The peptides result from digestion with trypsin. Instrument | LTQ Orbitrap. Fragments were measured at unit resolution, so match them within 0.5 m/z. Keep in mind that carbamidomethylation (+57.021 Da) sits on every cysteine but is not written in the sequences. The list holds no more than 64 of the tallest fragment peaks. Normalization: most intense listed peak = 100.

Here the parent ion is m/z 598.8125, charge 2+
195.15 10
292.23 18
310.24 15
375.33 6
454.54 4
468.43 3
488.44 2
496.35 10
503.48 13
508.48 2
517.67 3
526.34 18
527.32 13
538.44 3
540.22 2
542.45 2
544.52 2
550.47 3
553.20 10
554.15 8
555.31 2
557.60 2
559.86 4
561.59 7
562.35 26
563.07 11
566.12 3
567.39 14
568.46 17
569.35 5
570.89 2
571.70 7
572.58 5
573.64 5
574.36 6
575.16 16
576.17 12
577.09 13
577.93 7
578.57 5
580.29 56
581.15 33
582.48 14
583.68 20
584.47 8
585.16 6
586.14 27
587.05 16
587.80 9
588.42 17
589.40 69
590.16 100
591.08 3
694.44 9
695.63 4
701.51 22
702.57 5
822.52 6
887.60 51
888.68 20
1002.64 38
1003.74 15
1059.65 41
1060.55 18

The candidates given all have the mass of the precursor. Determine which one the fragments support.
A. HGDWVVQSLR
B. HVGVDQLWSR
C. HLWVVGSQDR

Choice A, HGDWVVQSLR.

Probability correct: 99%
Marked peaks: 375.33 y3, 503.48 y4, 701.51 y6, 887.60 y7, 1002.64 y8, 1059.65 y9, 195.15 b2, 310.24 b3, 496.35 b4, 694.44 b6, 822.52 b7, 292.23 b3-H2O, 468.43 a4, 567.39 a5, 590.16 parent-H2O++, 695.63 b6 isotope, 702.57 y6 isotope, 888.68 y7 isotope, 1003.74 y8 isotope, 1060.55 y9 isotope